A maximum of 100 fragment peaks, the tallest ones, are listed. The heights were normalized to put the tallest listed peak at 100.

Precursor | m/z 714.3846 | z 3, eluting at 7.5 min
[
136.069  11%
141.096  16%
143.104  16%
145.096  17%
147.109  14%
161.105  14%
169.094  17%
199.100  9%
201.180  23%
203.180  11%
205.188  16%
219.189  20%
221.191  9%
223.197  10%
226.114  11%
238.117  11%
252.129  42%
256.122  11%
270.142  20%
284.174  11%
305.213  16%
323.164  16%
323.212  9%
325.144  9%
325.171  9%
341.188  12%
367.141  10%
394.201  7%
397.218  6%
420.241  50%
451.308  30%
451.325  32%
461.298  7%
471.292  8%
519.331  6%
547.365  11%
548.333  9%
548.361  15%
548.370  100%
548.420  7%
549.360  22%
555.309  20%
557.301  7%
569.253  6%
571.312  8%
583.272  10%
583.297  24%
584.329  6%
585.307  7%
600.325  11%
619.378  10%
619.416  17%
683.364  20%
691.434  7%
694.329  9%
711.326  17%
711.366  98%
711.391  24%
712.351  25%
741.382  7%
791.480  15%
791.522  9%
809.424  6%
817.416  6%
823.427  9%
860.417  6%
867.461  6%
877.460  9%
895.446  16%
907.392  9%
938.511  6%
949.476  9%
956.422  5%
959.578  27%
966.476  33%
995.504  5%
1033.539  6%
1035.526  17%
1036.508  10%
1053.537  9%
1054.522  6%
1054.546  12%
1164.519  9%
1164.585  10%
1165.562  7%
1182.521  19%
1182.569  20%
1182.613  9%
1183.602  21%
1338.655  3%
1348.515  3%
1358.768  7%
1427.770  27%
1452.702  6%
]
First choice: (+304.21)-DYQPSASEPATAAPK(+304.21) (99%)
PTMs: an iTRAQ 8-plex tag on the N-terminus and an iTRAQ 8-plex tag on K15
Molecular formula: C80[13C]14H149N23[15N]2O31
Calculated monoisotopic mass: 2140.1262 Da
Bond coverage: 10 of 14
Observed mass: 2140.132 Da
Order not fixed by the main ion series: P4-S5, S7-E8, P9-A10, T11-A12
Fragment matches: 451.33: y1, 548.37: y2, 619.42: y3, 791.48: y5, 959.58: y7, 420.24: b1, 583.30: b2, 711.37: b3, 895.45: b5, 966.48: b6, 1182.57: b8, 471.29: y7-H2O(2+), 694.33: b3-NH3, 949.48: b6-NH3, 1036.51: b7-NH3, 555.31: a2, 683.36: a3, 569.25: int. PSASEP, 305.21: whole tag

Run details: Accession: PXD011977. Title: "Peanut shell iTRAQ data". Organism: Arachis hypogaea. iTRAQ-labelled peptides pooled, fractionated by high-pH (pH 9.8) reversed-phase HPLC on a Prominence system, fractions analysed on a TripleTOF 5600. Recorded for this sample: run type: fraction series; material: shell; extract: high-pH reversed-phase peptide fraction; itraq channels: mixed treatment conditions. Protease used: trypsin. Instrument = TripleTOF 5600.